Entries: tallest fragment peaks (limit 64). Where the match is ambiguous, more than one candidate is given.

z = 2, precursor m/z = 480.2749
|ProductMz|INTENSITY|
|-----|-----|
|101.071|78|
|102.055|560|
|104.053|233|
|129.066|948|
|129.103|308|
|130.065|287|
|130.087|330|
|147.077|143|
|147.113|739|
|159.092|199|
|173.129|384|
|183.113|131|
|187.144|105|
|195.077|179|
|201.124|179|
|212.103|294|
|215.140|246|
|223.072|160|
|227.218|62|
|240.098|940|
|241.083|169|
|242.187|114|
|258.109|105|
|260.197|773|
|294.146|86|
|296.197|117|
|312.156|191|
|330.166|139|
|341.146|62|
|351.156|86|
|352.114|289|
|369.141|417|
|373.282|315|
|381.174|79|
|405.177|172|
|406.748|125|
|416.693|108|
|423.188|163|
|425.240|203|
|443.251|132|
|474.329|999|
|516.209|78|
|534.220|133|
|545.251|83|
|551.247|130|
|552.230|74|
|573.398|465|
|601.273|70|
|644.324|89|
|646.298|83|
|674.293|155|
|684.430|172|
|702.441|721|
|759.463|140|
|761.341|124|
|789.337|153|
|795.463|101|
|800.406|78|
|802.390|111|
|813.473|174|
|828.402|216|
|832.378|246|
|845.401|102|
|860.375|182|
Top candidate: EQEVTLLK
How sure: 99%
PTMs: none
Elemental formula: C42H74N10O15
Calculated monoisotopic mass: 958.5335 Da
Precursor mass error: +1.8 ppm
Intensity explained: 59%
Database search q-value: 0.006
Source protein: Myosin-11a isoform X1 (myh11a, A0A8M9QFE6)
Residues: 1180-1187
Precursor neutral mass: 958.535 Da
Order not fixed by the main ion series: E1-Q2
Peak assignments: 147.113 [y1], 260.197 [y2], 373.282 [y3], 474.329 [y4], 573.398 [y5], 702.441 [y6], 258.109 [b2], 129.103 [y1-H2O], 130.087 [y1-NH3], 242.187 [y2-H2O], 684.430 [y6-H2O], 813.473 [y7-NH3], 406.748 [y7-H2O++], 240.098 [b2-H2O], 241.083 [b2-NH3], 369.141 [b3-H2O], 102.055 [a1], 173.129 [internal-VT-CO], 183.113 [internal-VT-H2O], 187.144 [internal-TL-CO], 201.124 [internal-VT], 215.140 [internal-TL], 312.156 [internal-EVT-H2O], 330.166 [internal-EVT], 443.251 [internal-EVTL], 101.071 [immonium Q]

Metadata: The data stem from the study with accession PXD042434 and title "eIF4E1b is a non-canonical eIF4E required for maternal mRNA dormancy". The sample under study is from Danio rerio. The proteins had been digested by trypsin. Dissociation method: HCD.